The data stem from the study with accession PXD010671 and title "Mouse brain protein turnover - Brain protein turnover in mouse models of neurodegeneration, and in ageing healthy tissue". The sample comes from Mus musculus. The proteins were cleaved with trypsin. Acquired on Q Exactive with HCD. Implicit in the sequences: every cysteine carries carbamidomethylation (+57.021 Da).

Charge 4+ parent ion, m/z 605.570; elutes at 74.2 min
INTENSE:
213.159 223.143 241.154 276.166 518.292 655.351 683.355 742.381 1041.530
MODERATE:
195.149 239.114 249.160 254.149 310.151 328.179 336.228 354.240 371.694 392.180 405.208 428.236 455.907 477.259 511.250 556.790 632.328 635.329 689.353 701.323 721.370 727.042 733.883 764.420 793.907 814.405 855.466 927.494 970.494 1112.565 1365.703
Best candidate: [+26.0157]-LTLYDIAHTPGVAADLSHIETR [probable, 90%]
Modified residues: an acetaldehyde adduct on the N-terminus | Matched intensity: 88% | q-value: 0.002 | Protein match: Malate dehydrogenase, mitochondrial (Mdh2, P08249) | Protein positions: 53-74 | Stretches of unproven order: L1-T2, Y4-D5, I6-H8, P10-V12, T21-R22
Fragment ions:
213.16	a2
223.14	b2-H2O
239.11	int(HT)
241.15	b2
254.15	int(PGV)
276.17	y2
310.15	int(AHT)
328.18	y5^2+
336.23	b3-H2O
354.24	b3
371.69	y6^2+
392.18	int(LYD)
405.21	y3
428.24	y7^2+
455.91	y13^3+
477.26	b8^2+
511.25	int(PGVAAD)
518.29	y4
556.79	y10^2+
632.33	b5
655.35	y5
683.36	y13^2+
689.35	y19^3+
727.04	y20^3+
733.88	y14^2+
742.38	y6
793.91	y15-NH3^2+
855.47	y7
970.49	y8
1041.53	y9
1112.57	y10
1365.70	y13